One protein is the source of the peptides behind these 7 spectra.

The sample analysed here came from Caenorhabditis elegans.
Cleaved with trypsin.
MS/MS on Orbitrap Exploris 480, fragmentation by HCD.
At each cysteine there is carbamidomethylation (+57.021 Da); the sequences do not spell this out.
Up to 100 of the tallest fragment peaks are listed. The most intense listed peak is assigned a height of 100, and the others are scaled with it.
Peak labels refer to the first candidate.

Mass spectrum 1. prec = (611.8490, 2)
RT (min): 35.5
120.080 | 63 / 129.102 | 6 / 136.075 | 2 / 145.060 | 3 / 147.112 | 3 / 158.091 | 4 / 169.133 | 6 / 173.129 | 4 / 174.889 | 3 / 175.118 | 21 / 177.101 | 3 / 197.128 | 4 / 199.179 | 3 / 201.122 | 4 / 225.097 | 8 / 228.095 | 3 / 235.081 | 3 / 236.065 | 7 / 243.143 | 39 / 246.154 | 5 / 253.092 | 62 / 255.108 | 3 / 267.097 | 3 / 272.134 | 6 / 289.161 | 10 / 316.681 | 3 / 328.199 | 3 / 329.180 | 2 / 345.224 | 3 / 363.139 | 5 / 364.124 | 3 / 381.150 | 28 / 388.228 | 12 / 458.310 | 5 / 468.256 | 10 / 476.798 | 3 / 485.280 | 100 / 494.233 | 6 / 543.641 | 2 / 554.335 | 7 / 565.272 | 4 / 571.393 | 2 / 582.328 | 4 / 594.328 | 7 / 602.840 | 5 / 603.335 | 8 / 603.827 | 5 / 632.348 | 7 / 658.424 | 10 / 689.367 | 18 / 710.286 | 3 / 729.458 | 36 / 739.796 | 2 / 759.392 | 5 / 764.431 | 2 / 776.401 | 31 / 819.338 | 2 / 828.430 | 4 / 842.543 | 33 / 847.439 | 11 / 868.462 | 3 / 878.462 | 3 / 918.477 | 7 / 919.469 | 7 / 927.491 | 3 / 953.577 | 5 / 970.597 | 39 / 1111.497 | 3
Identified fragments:
175.118: y1
246.154: y2
345.224: y3
458.310: y4
571.393: y5
658.424: y6
729.458: y7
842.543: y8
970.597: y9
554.335: y10 2+
253.092: b2
381.150: b3
494.233: b4
565.272: b5
878.462: b8
158.091: y1-NH3
328.199: y3-NH3
953.577: y9-NH3
476.798: y9-H2O 2+
235.081: b2-H2O
363.139: b3-H2O
364.124: b3-NH3
225.097: a2
602.840: precursor-H2O 2+
603.335: precursor-NH3 2+
173.129: int. SL-CO
201.122: int. SL
Candidate: DHQIASLIVAR
ID confidence: 0.99

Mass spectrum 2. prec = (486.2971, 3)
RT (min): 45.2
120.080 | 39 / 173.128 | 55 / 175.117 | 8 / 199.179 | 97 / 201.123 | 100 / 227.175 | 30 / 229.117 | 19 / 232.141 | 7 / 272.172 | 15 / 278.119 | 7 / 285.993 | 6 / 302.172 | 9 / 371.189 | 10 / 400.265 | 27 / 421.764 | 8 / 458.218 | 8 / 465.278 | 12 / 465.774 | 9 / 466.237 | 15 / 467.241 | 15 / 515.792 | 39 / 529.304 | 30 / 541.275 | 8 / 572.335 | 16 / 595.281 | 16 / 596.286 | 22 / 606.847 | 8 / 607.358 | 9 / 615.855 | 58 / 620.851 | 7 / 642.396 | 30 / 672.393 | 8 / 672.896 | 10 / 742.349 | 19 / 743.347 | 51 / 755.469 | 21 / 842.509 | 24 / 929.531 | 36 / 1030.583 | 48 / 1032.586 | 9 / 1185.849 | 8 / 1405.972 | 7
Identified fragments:
175.117: y1
272.172: y2
400.265: y3
529.304: y4
642.396: y5
755.469: y6
842.509: y7
421.764: y7 2+
929.531: y8
465.278: y8 2+
1030.583: y9
515.792: y9 2+
572.335: y10 2+
615.855: y11 2+
672.393: y12 2+
227.175: b2
606.847: y11-H2O 2+
199.179: a2
173.128: int. LS-CO
201.123: int. LS
302.172: int. SLT
672.896: y12 2+ isotope
Candidate: LLSLTSSLLEKPR
ID confidence: 0.99

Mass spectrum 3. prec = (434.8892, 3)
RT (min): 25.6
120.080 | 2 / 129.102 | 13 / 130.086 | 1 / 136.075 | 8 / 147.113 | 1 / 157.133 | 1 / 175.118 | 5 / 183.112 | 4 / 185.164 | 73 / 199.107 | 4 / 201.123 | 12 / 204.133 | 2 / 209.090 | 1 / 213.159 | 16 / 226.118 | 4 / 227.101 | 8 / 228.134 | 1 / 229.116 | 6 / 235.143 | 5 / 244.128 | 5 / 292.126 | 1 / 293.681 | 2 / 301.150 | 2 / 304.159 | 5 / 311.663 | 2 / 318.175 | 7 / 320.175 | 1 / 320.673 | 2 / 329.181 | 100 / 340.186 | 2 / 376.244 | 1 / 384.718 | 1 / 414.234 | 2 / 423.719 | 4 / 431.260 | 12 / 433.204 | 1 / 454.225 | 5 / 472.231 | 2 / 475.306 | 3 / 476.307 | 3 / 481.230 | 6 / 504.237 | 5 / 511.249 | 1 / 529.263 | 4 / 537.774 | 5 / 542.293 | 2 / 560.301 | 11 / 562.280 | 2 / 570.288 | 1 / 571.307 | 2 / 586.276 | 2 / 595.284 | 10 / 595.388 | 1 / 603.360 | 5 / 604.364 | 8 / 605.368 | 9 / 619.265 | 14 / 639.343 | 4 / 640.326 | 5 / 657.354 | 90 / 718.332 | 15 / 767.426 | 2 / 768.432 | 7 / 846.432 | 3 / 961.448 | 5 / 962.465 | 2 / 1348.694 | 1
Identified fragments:
175.118: y1
304.159: y2
433.204: y3
504.237: y4
619.265: y5
718.332: y6
846.432: y7
423.719: y7 2+
961.448: y8
481.230: y8 2+
537.774: y9 2+
595.284: y10 2+
229.116: b2
472.231: y8-H2O 2+
529.263: y9-NH3 2+
586.276: y10-H2O 2+
201.123: a2
Candidate: LDLDKVDAEER
ID confidence: 0.99

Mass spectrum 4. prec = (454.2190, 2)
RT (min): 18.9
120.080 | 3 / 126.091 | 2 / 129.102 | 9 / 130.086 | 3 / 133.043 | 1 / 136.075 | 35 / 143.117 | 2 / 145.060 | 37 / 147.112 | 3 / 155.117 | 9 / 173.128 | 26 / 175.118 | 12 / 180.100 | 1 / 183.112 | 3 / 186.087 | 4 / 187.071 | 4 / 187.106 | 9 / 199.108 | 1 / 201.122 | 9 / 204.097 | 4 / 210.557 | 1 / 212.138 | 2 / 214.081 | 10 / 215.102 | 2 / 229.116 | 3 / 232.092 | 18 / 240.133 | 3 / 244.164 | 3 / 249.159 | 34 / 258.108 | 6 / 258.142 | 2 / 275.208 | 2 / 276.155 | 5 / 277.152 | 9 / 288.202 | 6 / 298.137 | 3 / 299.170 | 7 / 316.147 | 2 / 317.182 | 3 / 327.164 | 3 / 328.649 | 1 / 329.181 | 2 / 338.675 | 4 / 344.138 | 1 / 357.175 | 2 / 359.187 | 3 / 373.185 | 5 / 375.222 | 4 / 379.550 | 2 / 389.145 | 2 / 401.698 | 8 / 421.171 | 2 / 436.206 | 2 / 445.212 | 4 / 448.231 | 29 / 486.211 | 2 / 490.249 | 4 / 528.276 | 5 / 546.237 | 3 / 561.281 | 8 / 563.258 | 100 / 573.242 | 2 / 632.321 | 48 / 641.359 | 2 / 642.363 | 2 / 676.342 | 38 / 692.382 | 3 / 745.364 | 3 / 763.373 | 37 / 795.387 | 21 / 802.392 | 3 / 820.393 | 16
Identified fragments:
175.118: y1
288.202: y2
448.231: y3
563.258: y4
676.342: y5
338.675: y5 2+
763.373: y6
820.393: y7
145.060: b2
232.092: b3
546.237: y4-NH3
745.364: y6-H2O
373.185: y6-H2O 2+
802.392: y7-H2O
401.698: y7-H2O 2+
214.081: b3-H2O
327.164: b4-H2O
204.097: a3
445.212: precursor-H2O 2+
173.128: int. SL-CO
183.112: int. SL-H2O
201.122: int. SL
229.116: int. LD
240.133: int. GSL-H2O
258.142: int. GSL
298.137: int. SLD-H2O
316.147: int. SLD
389.145: int. LDC
133.043: imm(C(cam))
Candidate: SGSLDCIR
ID confidence: 0.99

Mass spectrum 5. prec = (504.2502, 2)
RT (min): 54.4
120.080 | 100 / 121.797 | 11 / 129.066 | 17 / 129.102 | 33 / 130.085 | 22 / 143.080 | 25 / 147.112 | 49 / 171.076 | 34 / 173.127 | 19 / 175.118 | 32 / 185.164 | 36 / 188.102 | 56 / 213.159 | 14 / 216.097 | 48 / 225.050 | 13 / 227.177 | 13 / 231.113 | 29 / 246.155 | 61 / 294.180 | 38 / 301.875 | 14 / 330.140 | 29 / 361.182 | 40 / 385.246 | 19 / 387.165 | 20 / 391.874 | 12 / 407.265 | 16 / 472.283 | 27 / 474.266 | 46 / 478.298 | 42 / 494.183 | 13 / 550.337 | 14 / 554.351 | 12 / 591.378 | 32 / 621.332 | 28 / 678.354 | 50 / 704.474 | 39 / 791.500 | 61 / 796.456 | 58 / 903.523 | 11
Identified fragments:
175.118: y1
246.155: y2
361.182: y3
474.266: y4
621.332: y5
678.354: y6
330.140: b3
387.165: b4
231.113: a2
120.080: imm(F)
Candidate: (-17.03)-QFAGFIDAR
ID confidence: 0.99

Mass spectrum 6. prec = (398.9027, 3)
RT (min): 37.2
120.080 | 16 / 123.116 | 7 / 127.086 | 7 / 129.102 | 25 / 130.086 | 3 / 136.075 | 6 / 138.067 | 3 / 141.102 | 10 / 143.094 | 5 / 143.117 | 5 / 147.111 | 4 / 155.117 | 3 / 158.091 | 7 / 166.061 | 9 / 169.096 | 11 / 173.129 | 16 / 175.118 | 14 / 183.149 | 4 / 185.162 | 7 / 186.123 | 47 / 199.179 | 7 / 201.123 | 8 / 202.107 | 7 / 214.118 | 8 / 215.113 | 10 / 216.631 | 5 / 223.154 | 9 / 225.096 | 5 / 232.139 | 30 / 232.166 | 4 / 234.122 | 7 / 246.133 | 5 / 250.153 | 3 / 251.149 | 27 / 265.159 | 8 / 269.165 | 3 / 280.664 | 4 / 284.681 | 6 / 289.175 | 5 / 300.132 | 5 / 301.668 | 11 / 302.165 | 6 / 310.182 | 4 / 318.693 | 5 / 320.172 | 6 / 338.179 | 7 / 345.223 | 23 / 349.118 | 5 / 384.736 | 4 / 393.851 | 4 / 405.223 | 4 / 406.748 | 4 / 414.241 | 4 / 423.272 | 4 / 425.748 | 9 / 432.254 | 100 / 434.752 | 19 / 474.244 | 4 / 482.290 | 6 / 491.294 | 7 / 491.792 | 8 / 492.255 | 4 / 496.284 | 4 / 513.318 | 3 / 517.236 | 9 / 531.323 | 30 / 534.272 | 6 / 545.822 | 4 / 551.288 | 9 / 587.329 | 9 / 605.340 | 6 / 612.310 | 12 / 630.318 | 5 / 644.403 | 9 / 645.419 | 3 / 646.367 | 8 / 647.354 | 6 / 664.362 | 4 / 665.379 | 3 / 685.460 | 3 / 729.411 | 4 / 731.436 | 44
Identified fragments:
175.118: y1
232.139: y2
345.223: y3
432.254: y4
216.631: y4 2+
531.323: y5
644.403: y6
731.436: y7
434.752: y8 2+
491.294: y9 2+
214.118: b2
551.288: b5
158.091: y1-NH3
215.113: y2-NH3
414.241: y4-H2O
646.367: b6-H2O
647.354: b6-NH3
186.123: a2
173.129: int. SI-CO
201.123: int. SI
223.154: int. LH-CO
225.096: int. HS
251.149: int. LH
320.172: int. LHS-H2O
338.179: int. LHS
491.792: y9 2+ isotope
Candidate: NVLHSIVSIGR
ID confidence: 0.99

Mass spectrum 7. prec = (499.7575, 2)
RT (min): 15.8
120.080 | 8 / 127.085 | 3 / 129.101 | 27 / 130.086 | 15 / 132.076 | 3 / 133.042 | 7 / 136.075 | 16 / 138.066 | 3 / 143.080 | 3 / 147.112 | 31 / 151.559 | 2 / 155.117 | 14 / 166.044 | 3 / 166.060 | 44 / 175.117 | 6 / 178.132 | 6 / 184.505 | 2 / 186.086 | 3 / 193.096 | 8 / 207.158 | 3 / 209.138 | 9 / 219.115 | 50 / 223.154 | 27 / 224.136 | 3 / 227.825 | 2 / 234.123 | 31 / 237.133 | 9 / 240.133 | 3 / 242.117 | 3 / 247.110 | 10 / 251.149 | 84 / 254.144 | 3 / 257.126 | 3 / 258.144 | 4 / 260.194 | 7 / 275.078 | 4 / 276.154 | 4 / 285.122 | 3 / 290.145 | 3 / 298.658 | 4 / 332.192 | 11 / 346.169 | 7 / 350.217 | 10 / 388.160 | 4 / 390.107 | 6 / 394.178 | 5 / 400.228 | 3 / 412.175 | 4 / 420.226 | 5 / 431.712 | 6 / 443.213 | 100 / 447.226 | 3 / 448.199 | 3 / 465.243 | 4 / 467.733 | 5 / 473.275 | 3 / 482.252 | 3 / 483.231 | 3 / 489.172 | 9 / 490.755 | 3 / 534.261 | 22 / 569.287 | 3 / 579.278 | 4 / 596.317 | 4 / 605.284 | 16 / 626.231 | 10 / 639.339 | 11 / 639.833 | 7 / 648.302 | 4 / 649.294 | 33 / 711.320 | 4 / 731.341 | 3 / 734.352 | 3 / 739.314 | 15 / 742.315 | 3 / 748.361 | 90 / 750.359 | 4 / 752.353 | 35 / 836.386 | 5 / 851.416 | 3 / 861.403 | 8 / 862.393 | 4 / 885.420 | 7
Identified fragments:
147.112: y1
260.194: y2
420.226: y3
649.294: y5
748.361: y6
885.420: y7
443.213: y7 2+
251.149: b2
350.217: b3
465.243: b4
290.145: b5 2+
739.314: b6
129.101: y1-H2O
130.086: y1-NH3
731.341: y6-NH3
223.154: a2
711.320: a6
209.138: int. HV-CO
237.133: int. HV
275.078: int. NC
388.160: int. NCI
390.107: int. DNC
489.172: int. VDNC
133.042: imm(C(cam))
Candidate: LHVDNCIK
ID confidence: 0.99

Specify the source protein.
ANK_REP_REGION domain-containing protein (CELE_F22G12.4, O45398).

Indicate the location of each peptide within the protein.
LLSLTSSLLEKPR (49-61), LHVDNCIK (162-169), NVLHSIVSIGR (220-230), LDLDKVDAEER (353-363), DHQIASLIVAR (768-778), SGSLDCIR (902-909), QFAGFIDAR (969-977).

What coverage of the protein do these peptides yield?
The peptides include 71 of the 1107 residues of the protein (6%).